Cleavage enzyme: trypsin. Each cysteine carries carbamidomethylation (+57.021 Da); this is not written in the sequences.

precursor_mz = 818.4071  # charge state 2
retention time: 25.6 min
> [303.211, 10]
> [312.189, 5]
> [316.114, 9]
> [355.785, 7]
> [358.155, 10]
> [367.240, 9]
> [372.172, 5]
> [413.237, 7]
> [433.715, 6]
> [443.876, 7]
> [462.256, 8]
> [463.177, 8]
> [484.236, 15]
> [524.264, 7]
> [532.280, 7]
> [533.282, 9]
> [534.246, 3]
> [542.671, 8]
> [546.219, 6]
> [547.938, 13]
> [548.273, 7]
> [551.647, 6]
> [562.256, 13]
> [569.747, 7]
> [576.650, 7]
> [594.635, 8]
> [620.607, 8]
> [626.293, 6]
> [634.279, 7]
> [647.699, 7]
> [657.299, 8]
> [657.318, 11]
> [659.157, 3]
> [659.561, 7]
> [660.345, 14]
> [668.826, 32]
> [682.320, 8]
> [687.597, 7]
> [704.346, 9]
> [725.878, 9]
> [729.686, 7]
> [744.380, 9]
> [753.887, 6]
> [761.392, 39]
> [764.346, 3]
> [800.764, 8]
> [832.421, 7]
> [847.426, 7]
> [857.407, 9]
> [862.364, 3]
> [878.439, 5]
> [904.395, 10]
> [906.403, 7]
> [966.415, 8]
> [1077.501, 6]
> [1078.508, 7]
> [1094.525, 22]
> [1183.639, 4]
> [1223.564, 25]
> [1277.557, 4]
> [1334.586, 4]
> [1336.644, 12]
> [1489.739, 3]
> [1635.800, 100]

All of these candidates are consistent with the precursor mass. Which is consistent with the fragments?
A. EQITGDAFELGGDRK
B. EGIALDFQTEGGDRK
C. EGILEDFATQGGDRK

C
Counting the matched b and y ions gives 3 for A, 5 for B and 12 for C.

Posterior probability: 99%
What each peak is: {"303.211": "y2", "413.237": "b4", "524.264": "b5-H2O", "532.280": "y5", "657.318": "b6", "660.345": "y6", "668.826": "y12++", "753.887": "y14++", "761.392": "y7", "832.421": "y8", "857.407": "b8-H2O", "1077.501": "y10-NH3", "1078.508": "y10-NH3 13C", "1094.525": "y10", "1223.564": "y11", "1336.644": "y12", "1489.739": "y14-NH3", "1635.800": "p"}